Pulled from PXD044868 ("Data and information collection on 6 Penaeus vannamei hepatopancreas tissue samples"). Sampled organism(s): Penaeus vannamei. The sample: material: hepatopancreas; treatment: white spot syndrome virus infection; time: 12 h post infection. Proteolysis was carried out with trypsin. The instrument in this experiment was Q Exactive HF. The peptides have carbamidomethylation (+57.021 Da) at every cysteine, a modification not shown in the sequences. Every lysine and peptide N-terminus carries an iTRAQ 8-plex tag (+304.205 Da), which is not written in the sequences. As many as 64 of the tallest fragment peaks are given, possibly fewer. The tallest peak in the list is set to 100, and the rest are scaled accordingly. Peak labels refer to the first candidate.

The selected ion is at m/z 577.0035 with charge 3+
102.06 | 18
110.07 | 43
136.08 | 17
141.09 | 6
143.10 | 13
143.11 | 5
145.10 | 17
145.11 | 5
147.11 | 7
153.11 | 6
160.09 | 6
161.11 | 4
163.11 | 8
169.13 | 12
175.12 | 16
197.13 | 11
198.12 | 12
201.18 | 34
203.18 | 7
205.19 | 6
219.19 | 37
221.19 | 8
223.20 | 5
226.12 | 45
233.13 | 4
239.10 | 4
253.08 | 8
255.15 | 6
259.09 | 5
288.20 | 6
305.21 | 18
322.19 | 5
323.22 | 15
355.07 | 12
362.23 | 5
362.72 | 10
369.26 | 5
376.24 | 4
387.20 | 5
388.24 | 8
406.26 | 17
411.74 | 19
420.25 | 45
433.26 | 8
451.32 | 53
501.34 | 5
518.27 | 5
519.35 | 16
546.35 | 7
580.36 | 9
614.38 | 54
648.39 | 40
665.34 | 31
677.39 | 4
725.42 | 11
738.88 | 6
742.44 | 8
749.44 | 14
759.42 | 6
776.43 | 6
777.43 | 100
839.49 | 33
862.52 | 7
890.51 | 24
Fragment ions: y1 at 451.32; y2 at 614.38; y3 at 742.44; y4 at 839.49; y4 2+ at 420.25; b1 at 406.26; b2 at 519.35; b3 at 648.39; b4 at 777.43; b5 at 890.51; y3-NH3 at 725.42; y4-NH3 2+ at 411.74; b2-H2O at 501.34; b4-H2O at 759.42; a4 at 749.44; a5 at 862.52; int. PQ-CO at 198.12; int. PQ at 226.12; int. EE at 259.09; immonium E at 102.06; immonium Y at 136.08; cleaved tag at 305.21
Peptide: TLEEIPQYK
Match confidence: near certain
Modified residues: only the fixed ones
Calculated monoisotopic mass: 1727.9919 Da
Error: -1.9 ppm
Organism: Penaeus vannamei
Observed mass: 1727.989 Da
Order not fixed by the main ion series: none